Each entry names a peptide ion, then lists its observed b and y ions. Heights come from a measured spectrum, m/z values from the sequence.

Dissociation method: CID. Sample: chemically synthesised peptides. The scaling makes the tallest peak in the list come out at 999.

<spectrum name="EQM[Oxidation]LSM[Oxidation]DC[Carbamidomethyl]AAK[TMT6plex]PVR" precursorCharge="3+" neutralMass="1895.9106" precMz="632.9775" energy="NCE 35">
<m_z>258.108 364.753 371.240 400.271 405.144 435.790 515.805 518.228 573.319 605.260 646.836 690.352 728.498 746.894 752.295 763.846 820.412 861.907 870.572 1169.427</m_z>
<i>14 111 999 111 14 69 83 42 153 208 166 763 14 347 28 125 139 28 42 28</i>
<ion>"b2" "y4++" "y3" "y5++" "b3" "y6++" "y7++" "b4" "y8++" "b5" "y9++" "y10++" "y4" "y11++" "b6" "b11++" "y12++" "b13++" "y6" "b10"</ion>
</spectrum>

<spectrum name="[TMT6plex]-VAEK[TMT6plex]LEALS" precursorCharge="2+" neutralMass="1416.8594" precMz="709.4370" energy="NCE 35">
<m_z>329.239 400.276 443.792 500.334 529.318 564.855 600.374 656.916 889.556 1018.598 1089.635</m_z>
<i>50 20 90 70 60 370 430 999 50 20 90</i>
<ion>"b1" "b2" "b4++" "b5++" "b3" "b6++" "b7++" "b8++" "y6" "y7" "y8"</ion>
</spectrum>

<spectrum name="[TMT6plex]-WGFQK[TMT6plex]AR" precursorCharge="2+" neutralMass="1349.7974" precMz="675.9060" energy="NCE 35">
<m_z>246.156 416.250 439.774 468.285 473.271 553.332 588.850 603.414 620.339 731.473 748.398 878.541 935.562 1105.656 1176.693</m_z>
<i>36 375 36 107 161 250 428 250 268 143 143 161 999 161 500</i>
<ion>"y2" "b1" "y5++" "y6++" "b2" "b5++" "b6++" "y3" "b3" "y4" "b4" "y5" "y6" "b5" "b6"</ion>
</spectrum>

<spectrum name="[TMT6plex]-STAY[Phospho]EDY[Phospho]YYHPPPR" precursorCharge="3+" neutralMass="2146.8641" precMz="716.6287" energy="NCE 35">
<m_z>233.642 272.172 302.172 317.202 369.224 383.703 418.250 465.235 466.277 489.287 586.750 603.336 644.263 708.785 732.317 766.399 830.299 841.804 861.359 865.818 890.331 916.342 929.463 938.857 976.386 987.383 1172.492 1219.416 1287.519 1382.479 1545.542</m_z>
<i>30 20 90 20 100 40 20 150 839 120 260 220 160 999 80 90 80 599 80 70 40 20 90 30 190 200 20 150 20 40 80</i>
<ion>"y4++" "y2" "y5++" "b1" "y3" "y6++" "b2" "y7++" "y4" "b3" "y8++" "y5" "y9++" "y10++" "b4" "y6" "y11++" "b10++" "b5" "y12++" "b11++" "y13++" "y7" "b12++" "b6" "b13++" "y8" "b7" "y9" "b8" "b9"</ion>
</spectrum>

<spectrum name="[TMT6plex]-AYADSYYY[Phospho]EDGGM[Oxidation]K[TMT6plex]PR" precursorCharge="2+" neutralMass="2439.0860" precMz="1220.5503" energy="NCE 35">
<m_z>464.271 535.308 629.430 650.335 737.367 776.465 833.486 890.508 895.887 900.430 988.919 1005.535 1063.493 1070.450 1084.968 1133.494 1134.578 1306.523 1377.607 1435.566 1540.670 1550.593 1607.614 1664.635 1703.734 1790.766 1811.671 1905.793 1976.830</m_z>
<i>80 70 70 839 80 10 20 959 60 110 20 120 110 90 20 30 60 40 40 90 50 999 20 10 20 360 20 20 20</i>
<ion>"b2" "b3" "y3" "b4" "b5" "y4" "y5" "y6" "y12++" "b6" "y14++" "y7" "b7" "y15++" "b14++" "b15++" "y8" "b8" "y9" "b9" "y10" "b10" "b11" "b12" "y11" "y12" "b13" "y13" "y14"</ion>
</spectrum>

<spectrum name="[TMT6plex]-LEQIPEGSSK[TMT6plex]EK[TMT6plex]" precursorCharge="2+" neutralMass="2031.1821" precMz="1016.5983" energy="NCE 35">
<m_z>343.254 376.276 472.297 505.318 547.335 600.355 660.382 713.440 716.924 764.443 780.953 810.492 828.964 845.475 862.576 939.535 949.608 996.556 1036.640 1083.588 1093.662 1222.704 1319.757 1432.841 1527.878 1560.900 1656.921 1689.942</m_z>
<i>50 50 180 20 30 569 120 420 20 20 40 10 60 60 40 210 40 10 30 20 220 30 999 70 10 50 50 40</i>
<ion>"b1" "y1" "b2" "y2" "y6++" "b3" "y8++" "b4" "y9++" "b10++" "y10++" "b5" "b11++" "y11++" "y3" "b6" "y4" "b7" "y5" "b8" "y6" "y7" "y8" "y9" "b10" "y10" "b11" "y11"</ion>
</spectrum>

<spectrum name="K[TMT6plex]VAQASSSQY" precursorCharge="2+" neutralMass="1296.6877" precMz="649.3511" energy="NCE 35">
<m_z>310.140 364.237 397.172 407.753 451.269 457.334 484.204 494.785 528.371 558.814 571.236 642.273 656.429 727.466 770.332 814.498 841.369 901.530 988.562</m_z>
<i>100 30 120 80 110 250 90 150 220 999 180 90 200 330 110 240 110 280 290</i>
<ion>"y2" "b5++" "y3" "b6++" "b7++" "b2" "y4" "b8++" "b3" "b9++" "y5" "y6" "b4" "b5" "y7" "b6" "y8" "b7" "b8"</ion>
</spectrum>

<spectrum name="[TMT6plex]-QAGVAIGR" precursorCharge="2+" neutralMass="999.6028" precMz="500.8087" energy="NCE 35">
<m_z>175.119 232.140 345.224 358.229 416.262 429.266 486.287 515.330 572.352 585.356 643.389 656.393 769.477 826.498</m_z>
<i>220 60 60 549 120 220 210 60 360 539 839 999 539 420</i>
<ion>"y1" "y2" "y3" "b1" "y4" "b2" "b3" "y5" "y6" "b4" "y7" "b5" "b6" "b7"</ion>
</spectrum>

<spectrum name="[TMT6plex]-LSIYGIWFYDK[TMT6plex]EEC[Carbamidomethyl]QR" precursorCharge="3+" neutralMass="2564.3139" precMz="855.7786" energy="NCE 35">
<m_z>303.178 343.254 430.286 463.208 539.779 543.370 592.251 597.293 678.824 706.434 721.293 752.359 763.455 845.398 876.539 901.940 923.021 930.451 987.542 1011.983 1052.064 1062.619 1068.525 1078.551 1112.041 1132.079 1193.578 1196.108 1209.687 1356.641 1372.750 1487.777 1503.710 1689.789</m_z>
<i>20 140 90 180 999 110 180 70 110 150 120 90 280 120 310 30 140 160 280 280 350 130 150 80 659 40 90 230 80 80 20 250 50 40</i>
<ion>"y2" "b1" "b2" "y3" "y6++" "b3" "y4" "y7++" "y8++" "b4" "y5" "y9++" "b5" "y10++" "b6" "y11++" "b11++" "y12++" "b12++" "y13++" "b13++" "b7" "y14++" "y6" "y15++" "b14++" "y7" "b15++" "b8" "y8" "b9" "b10" "y9" "y10"</ion>
</spectrum>

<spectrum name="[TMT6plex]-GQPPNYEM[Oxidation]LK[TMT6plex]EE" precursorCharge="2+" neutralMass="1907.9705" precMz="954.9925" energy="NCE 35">
<m_z>287.192 415.250 512.303 609.356 634.361 650.818 699.345 723.399 747.445 747.871 816.945 881.466 886.462 894.480 1015.505 1023.523 1162.540 1186.586 1275.624 1300.629 1397.682 1494.735 1622.793</m_z>
<i>107 999 71 36 166 48 119 71 488 500 583 856 155 226 226 59 36 71 59 36 95 725 36</i>
<ion>"b1" "b2" "b3" "b4" "y3" "y8++" "y9++" "b5" "y4" "y10++" "b10++" "b11++" "b6" "y5" "b7" "y6" "b8" "y7" "b9" "y8" "y9" "y10" "y11"</ion>
</spectrum>

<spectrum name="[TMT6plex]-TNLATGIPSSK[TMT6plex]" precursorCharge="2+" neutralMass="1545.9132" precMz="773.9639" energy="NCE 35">
<m_z>331.218 376.276 445.261 463.308 550.340 558.345 629.382 647.393 730.430 760.477 787.451 817.498 900.535 918.546 989.583 1084.620 1102.667 1171.652 1216.710</m_z>
<i>30 50 90 40 20 160 220 999 130 50 220 160 629 190 170 20 40 20 60</i>
<ion>"b1" "y1" "b2" "y2" "y3" "b3" "b4" "y4" "b5" "y5" "b6" "y6" "b7" "y7" "y8" "b9" "y9" "b10" "y10"</ion>
</spectrum>